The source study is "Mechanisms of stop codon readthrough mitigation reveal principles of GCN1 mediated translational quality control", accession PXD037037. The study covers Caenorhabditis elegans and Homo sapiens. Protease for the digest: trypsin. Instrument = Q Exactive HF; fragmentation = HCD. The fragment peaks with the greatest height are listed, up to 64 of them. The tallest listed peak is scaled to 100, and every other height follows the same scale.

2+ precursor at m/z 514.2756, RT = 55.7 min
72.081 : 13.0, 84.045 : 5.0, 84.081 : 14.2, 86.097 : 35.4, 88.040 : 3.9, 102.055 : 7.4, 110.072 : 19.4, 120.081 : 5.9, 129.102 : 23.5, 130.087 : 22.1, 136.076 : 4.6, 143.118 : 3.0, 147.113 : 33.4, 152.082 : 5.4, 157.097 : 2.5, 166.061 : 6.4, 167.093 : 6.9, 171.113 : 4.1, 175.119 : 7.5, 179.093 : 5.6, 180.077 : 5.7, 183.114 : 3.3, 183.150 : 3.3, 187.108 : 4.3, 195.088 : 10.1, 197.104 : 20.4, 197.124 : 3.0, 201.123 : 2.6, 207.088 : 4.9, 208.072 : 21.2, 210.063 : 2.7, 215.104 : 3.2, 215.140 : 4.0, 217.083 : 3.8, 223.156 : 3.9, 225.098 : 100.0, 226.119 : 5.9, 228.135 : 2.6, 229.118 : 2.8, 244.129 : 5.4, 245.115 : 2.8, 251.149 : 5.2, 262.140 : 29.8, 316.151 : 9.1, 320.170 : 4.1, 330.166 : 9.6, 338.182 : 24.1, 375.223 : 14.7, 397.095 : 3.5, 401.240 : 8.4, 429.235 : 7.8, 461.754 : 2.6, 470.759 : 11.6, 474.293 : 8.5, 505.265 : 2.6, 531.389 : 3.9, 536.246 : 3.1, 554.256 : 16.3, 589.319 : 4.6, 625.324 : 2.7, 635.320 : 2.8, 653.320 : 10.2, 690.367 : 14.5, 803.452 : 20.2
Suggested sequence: SHLTDVLDK (99%)
PTMs: none | Formula: C44H74N12O16 | Error: +2.0 ppm | Explained intensity: 79% | From protein: CaDmium Responsive (cdr-4, G5EDZ7) | Residues: 246-254 | Species: Caenorhabditis elegans | Residues whose order the peaks leave open: none
Annotation: 72.081 imm V, 84.081 imm K-17, 86.097 imm L/I, 88.040 imm D, 110.072 imm H, 129.102 y1-18, 130.087 y1-17, 147.113 y1, 187.108 internal DV-28, 197.104 a2, 201.123 internal LD-28, 207.088 b2-18, 215.104 internal DV, 215.140 internal LT, 217.083 internal TD, 223.156 internal HL-28, 225.098 b2, 229.118 internal LD, 244.129 y2-18, 245.115 y2-17, 251.149 internal HL, 262.140 y2, 316.151 internal TDV, 320.170 b3-18, 330.166 internal LTD, 338.182 b3, 375.223 y3, 429.235 internal LTDV, 461.754 y8-18(2+), 470.759 y8(2+), 474.293 y4, 505.265 parent-18(2+), 536.246 b5-18, 554.256 b5, 589.319 y5, 635.320 b6-18, 653.320 b6, 690.367 y6, 803.452 y7